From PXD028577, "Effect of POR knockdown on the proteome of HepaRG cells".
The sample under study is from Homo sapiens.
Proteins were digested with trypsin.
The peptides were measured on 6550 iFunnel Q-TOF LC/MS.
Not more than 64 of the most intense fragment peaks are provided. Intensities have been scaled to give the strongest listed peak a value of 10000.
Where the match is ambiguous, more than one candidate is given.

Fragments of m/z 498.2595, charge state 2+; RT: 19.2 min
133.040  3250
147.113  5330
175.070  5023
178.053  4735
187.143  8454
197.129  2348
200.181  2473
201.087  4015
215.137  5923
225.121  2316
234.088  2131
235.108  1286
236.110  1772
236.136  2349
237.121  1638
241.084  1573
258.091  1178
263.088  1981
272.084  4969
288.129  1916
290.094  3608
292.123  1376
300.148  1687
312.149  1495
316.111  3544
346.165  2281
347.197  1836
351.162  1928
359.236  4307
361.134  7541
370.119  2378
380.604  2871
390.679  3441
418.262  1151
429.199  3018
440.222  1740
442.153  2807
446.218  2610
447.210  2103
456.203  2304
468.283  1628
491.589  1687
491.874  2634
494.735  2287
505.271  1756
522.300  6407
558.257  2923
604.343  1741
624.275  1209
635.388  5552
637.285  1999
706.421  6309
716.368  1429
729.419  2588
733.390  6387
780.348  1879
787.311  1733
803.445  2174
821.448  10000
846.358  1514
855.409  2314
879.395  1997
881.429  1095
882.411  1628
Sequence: SSDAIYLAR [very high]
Mods: none
Chemical formula: C43H70N12O15
Calculated monoisotopic mass: 994.5084 Da
Share of listed intensity explained: 33%
Bond coverage: 5 of 8
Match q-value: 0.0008
Protein's organism: Homo sapiens
Observed mass: 994.504 Da
Cleavage: one end was not made by the enzyme
Residues whose order the peaks leave open: L7-R9
Fragment annotation: 359.236 y3 +LAR | 522.300 y4 +Y | 635.388 y5 +I | 706.421 y6 +A | 821.448 y7 +D | 175.070 b2 +SS | 290.094 b3 +D | 361.134 b4 +A | 637.285 b6 +IY | 505.271 y4-17 | 803.445 y7-18 | 272.084 b3-18 | 456.203 b5-18